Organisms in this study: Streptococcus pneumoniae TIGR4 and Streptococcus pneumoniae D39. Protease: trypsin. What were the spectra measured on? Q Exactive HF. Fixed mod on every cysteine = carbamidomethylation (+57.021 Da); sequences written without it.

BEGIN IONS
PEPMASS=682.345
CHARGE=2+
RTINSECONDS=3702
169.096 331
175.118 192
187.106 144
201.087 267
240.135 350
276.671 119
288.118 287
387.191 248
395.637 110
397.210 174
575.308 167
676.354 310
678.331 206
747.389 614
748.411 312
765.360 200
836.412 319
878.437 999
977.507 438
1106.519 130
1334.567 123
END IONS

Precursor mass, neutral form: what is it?
The value is 1362.675 Da, the product of (m/z − 1.00728) and 2.

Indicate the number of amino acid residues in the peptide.
The peptide has 13 residues.

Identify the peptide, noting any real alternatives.
VSAEVMATAESLR 99%

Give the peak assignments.
* 175.118 = y1
* 575.308 = y5
* 676.354 = y6
* 747.389 = y7
* 878.437 = y8
* 977.507 = y9
* 187.106 = b2
* 387.191 = b4
* 169.096 = b2-18
* 240.135 = b3-18
* 201.087 = int(AE)
* 288.118 = int(SAE)

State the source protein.
Aspartate--tRNA ligase (aspS, Q04I59, Streptococcus pneumoniae), residues 55 to 67.

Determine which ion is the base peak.
The signal at m/z 878.437 corresponds to y8, namely the last 8 residues (MATAESLR), charge 1+.

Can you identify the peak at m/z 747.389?
m/z 747.389 is identified as y7, representing the last 7 residues (ATAESLR), charge 1+.

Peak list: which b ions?
b2 and b4.